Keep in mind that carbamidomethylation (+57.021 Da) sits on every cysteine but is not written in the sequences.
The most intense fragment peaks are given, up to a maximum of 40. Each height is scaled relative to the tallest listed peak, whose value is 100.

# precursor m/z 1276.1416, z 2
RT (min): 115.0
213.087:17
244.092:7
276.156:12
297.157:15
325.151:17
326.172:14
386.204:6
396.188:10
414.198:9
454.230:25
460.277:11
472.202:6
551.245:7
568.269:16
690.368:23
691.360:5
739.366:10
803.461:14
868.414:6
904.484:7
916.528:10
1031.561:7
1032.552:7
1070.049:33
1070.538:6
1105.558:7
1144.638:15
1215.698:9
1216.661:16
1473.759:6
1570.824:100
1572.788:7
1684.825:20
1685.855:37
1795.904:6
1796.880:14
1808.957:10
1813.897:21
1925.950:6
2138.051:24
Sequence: EGGVAPDIQNPEEALDLITEAIEK 99%
Modifications: none
Elemental formula: C110H179N27O42
Monoisotopic mass: 2550.2701 Da
Cleavages seen: 13 of 23
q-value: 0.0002
Source protein: Enolase (SMACR_00379, A0A8S8ZQ61)
Specificity: one end was not made by the enzyme
Order not shown by the fragments: E1-G3, V4-A5, P6-I8, Q9-N10, T19-E20, A21-I22, E23-K24
Peak labels:
1570.824	y(14)
454.230	PDIQ internal
2138.051	y(19)
690.368	y(6)
213.087	PD internal
325.151	b(4)-H2O
568.269	PDIQN internal
1144.638	y(10)
803.461	y(7)
326.172	PDI internal
276.156	y(2)
460.277	y(4)
916.528	y(8)
739.366	b(8)
396.188	b(5)-H2O
1215.698	y(11)
414.198	b(5)
1031.561	y(9)
244.092	b(3)
386.204	a(5)
1795.904	y(16)-NH3
1473.759	y(13)

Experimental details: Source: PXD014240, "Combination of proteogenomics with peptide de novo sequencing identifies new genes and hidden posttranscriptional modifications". The sample was taken from Sordaria macrospora. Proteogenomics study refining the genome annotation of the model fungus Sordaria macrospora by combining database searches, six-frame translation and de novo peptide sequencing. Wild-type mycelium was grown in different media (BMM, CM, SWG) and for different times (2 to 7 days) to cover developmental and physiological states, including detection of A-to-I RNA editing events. Recorded for this sample: strain: R19027 (wild type); genotype: wild type; genome: PRJNA391581; material: mycelium; time: 7 days; medium: BMM liquid medium; method: trypsin digestion, pH 8. For digestion, trypsin was used.